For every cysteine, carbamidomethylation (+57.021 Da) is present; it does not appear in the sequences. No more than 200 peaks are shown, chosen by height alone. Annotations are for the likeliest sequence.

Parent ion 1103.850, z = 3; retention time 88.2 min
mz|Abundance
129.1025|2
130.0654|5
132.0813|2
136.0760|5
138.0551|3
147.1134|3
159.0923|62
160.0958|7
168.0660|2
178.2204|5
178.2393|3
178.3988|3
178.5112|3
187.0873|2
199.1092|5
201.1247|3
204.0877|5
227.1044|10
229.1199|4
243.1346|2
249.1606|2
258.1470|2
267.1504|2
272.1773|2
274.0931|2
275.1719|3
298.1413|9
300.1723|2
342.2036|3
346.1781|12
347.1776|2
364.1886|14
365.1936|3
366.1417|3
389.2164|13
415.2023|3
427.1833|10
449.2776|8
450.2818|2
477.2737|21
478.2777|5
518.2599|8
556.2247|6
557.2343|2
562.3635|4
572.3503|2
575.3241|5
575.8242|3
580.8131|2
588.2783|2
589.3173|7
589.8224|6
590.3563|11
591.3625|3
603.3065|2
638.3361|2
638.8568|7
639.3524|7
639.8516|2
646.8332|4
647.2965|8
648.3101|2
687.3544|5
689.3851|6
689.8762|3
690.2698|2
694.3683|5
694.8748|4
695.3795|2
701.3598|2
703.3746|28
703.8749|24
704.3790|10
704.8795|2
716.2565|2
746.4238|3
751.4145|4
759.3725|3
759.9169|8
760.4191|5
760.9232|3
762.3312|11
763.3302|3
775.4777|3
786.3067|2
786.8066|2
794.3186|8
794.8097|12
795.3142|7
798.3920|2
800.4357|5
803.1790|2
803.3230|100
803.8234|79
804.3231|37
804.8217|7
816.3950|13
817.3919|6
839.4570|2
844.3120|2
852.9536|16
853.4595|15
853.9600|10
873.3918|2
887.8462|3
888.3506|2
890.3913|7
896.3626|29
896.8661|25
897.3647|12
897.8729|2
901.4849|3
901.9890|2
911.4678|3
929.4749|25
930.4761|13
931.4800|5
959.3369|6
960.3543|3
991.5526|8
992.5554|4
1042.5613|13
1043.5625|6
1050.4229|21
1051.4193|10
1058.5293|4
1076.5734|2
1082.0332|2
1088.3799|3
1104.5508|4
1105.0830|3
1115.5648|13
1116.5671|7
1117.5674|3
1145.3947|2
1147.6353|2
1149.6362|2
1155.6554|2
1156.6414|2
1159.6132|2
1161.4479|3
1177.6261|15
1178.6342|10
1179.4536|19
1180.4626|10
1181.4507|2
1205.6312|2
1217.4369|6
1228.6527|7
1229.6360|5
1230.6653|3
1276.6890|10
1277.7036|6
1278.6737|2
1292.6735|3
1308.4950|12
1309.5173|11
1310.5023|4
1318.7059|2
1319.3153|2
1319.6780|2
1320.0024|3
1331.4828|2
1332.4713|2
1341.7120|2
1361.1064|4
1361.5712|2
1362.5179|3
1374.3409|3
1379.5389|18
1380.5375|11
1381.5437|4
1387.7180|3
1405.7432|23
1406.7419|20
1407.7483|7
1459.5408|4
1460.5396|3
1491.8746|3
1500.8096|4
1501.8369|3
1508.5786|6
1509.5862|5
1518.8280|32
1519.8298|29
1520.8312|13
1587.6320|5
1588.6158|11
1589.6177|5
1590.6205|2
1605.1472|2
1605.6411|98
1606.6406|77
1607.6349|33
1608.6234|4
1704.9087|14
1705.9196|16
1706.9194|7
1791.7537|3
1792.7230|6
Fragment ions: 147.1134 y1 +K; 275.1719 y2 +Q; 389.2164 y3 +N; 518.2599 y4 +E; 647.2965 y5 +E; 762.3312 y6 +D; 890.3913 y7 +Q; 1050.4229 y8 +C; 1179.4536 y9 +E; 1308.4950 y10 +E; 1379.5389 y11 +A; 690.2698 y11++; 1508.5786 y12 +E; 1605.6411 y13 +P; 803.3230 y13++; 896.3626 y14++ +W; 201.1247 b2 +IS; 364.1886 b3 +Y; 477.2737 b4 +I; 590.3563 b5 +I; 775.4777 b7 +GK; 991.5526 b9 +DT; 1177.6261 b10 +W; 589.3173 b10++; 1276.6890 b11 +V; 638.8568 b11++; 1405.7432 b12 +E; 703.3746 b12++; 1518.8280 b13 +L; 759.9169 b13++; 1704.9087 b14 +W; 852.9536 b14++; 901.4849 b15++ +P; 129.1025 y1-H2O; 258.1470 y2-NH3; 1161.4479 y9-H2O; 1362.5179 y11-NH3; 1587.6320 y13-H2O; 1588.6158 y13-NH3; 794.3186 y13-H2O++; 794.8097 y13-NH3++; 887.8462 y14-NH3++; 346.1781 b3-H2O; 572.3503 b5-H2O; 1159.6132 b10-H2O; 580.8131 b10-NH3++; 1387.7180 b12-H2O; 694.3683 b12-H2O++; 1500.8096 b13-H2O; 751.4145 b13-NH3++; 449.2776 a4; 562.3635 a5; 1149.6362 a10; 199.1092 int(PE-CO); 227.1044 int(PE); 229.1199 int(VE); 243.1346 int(EL); 272.1773 int(LW-CO); 298.1413 int(PEA); 300.1723 int(LW); 342.2036 int(VEL); 415.2023 int(WVE); 427.1833 int(PEAE); 556.2247 int(PEAEE); 716.2565 int(PEAEEC); 136.0760 Imm-Y; 159.0923 Imm-W; 160.0958 Imm-W isotope; 365.1936 b3 isotope; 450.2818 a4 isotope; 478.2777 b4 isotope; 589.8224 b10++ isotope; 591.3625 b5 isotope; 639.3524 b11++ isotope; 639.8516 b11++ 2nd isotope; 694.8748 b12-H2O++ isotope; 695.3795 b12-H2O++ 2nd isotope; 703.8749 b12++ isotope; 704.3790 b12++ 2nd isotope; 704.8795 b12++ 3rd isotope; 760.4191 b13++ isotope; 760.9232 b13++ 2nd isotope; 763.3302 y6 isotope; 795.3142 y13-NH3++ isotope; 803.8234 y13++ isotope; 804.3231 y13++ 2nd isotope; 804.8217 y13++ 3rd isotope; 853.4595 b14++ isotope; 853.9600 b14++ 2nd isotope; 888.3506 y14-NH3++ isotope; 896.8661 y14++ isotope; 897.3647 y14++ 2nd isotope; 897.8729 y14++ 3rd isotope; 901.9890 b15++ isotope; 992.5554 b9 isotope; 1051.4193 y8 isotope; 1178.6342 b10 isotope; 1180.4626 y9 isotope; 1380.5375 y11 isotope; 1381.5437 y11 2nd isotope; 1406.7419 b12 isotope; 1407.7483 b12 2nd isotope; 1509.5862 y12 isotope; 1519.8298 b13 isotope; 1520.8312 b13 2nd isotope; 1589.6177 y13-NH3 isotope; 1590.6205 y13-NH3 2nd isotope; 1606.6406 y13 isotope; 1607.6349 y13 2nd isotope; 1705.9196 b14 isotope; 1706.9194 b14 2nd isotope
Proposed peptide: ISYIIGKDTWVELWPEAEECQDEENQK
Reliability: 0.99
PTMs: only the fixed ones; Molecular formula: C146H217N35O51S; Explained intensity: 79%; Bonds covered: 23 of 26; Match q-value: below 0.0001; Taxon: Bos taurus; Order not shown by the fragments: I1-S2, G6-K7, D8-T9

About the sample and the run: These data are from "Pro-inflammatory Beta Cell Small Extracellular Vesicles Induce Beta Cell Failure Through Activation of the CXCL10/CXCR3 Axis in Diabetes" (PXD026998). organism=Mus musculus. Sample details: strain: MIN6; material: small extracellular vesicles from beta cells; treatment: pro-inflammatory cytokines. The peptides result from digestion with trypsin. Data were collected with HCD fragmentation on Orbitrap Fusion Lumos.